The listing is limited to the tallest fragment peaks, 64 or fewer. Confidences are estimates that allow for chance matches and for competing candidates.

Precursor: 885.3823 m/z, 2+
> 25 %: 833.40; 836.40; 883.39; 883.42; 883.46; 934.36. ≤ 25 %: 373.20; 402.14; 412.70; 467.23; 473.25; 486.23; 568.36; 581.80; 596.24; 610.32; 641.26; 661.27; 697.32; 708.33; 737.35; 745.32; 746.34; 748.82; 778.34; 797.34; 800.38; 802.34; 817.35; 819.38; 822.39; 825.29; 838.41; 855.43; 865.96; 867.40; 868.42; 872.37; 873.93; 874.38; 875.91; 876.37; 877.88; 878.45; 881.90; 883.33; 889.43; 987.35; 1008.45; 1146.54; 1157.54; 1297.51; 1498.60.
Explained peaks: 473.25 = y4+ | 610.32 = y5+ | 836.40 = y7+ | 1008.45 = y9+ | 661.27 = b6+ | 934.36 = b9+ | 1297.51 = b12+ | 1498.60 = b14+ | 819.38 = y7-NH3+ | 876.37 = prec-H2O++
Suggested sequence: SSLEDETGDPEHSNPR (90%)
Modified residues: none
Theoretical neutral mass: 1768.7500 Da

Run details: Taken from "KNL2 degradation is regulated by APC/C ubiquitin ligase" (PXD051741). The sample originates from Arabidopsis thaliana. The proteins were cleaved with trypsin. Mass spectrometer: maXis.